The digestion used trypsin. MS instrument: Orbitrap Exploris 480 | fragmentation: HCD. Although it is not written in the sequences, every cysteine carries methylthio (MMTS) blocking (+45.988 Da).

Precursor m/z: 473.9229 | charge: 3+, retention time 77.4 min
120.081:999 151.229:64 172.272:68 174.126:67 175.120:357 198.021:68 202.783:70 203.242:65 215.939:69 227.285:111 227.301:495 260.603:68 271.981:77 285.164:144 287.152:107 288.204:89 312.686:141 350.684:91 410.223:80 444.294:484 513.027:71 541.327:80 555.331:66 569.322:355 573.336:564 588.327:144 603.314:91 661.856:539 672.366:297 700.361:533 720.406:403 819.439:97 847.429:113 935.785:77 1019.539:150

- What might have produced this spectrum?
  * PFRPAMFEGVLR	very high

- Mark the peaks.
  175.120 [y1], 288.204 [y2], 444.294 [y4], 573.336 [y5], 720.406 [y6], 1019.539 [y9], 588.327 [y10^2], 661.856 [y11^2], 569.322 [b5], 285.164 [b5^2], 700.361 [b6], 350.684 [b6^2], 847.429 [b7], 555.331 [y5-H2O], 541.327 [a5], 672.366 [a6], 819.439 [a7], 120.081 [Imm-F]